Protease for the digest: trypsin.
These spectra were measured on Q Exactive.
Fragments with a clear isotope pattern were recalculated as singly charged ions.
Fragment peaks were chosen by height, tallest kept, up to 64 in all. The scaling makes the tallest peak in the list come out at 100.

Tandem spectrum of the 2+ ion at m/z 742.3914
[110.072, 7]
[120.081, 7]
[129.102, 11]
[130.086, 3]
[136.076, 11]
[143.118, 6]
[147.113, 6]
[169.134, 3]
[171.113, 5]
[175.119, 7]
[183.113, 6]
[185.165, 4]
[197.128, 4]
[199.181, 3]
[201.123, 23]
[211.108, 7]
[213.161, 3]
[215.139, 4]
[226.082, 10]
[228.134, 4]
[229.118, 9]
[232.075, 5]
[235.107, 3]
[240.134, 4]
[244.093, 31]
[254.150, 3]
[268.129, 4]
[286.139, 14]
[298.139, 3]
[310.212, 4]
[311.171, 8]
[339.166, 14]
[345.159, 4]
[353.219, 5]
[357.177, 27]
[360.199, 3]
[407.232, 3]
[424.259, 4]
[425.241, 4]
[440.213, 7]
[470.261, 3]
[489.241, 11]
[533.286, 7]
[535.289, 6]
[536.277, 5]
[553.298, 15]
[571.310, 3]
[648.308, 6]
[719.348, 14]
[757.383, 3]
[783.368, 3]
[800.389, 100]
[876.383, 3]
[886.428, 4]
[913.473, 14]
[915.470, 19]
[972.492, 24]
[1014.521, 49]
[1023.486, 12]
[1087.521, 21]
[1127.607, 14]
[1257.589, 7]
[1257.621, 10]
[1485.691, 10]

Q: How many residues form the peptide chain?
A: 13 residues.

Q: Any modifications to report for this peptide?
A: Modifications to report: none.

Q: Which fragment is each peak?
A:
169.134	internal-PV-CO
175.119	y1
197.128	internal-PV
215.139	internal-IT
226.082	b2-H2O
228.134	internal-NL
244.093	b2
310.212	internal-IPV
339.166	b3-H2O
357.177	b3
360.199	y3
425.241	internal-IPVD
470.261	b4
489.241	y4
553.298	b5-H2O
571.310	b5
783.368	y7-NH3
800.389	y7
913.473	y8
1014.521	y9
1127.607	y10

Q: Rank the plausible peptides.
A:
  ENLITIPVDENAR (0.99)

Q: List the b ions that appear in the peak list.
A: b2, b3, b4 and b5.

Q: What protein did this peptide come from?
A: Uncharacterized protein (NEMVEDRAFT_v1g70038, A7S7J2), residues 300 to 312.

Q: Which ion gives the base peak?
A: Peak at m/z 800.389, assigned y7: the last 7 residues (PVDENAR), charge 1+.

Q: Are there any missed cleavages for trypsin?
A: There are none.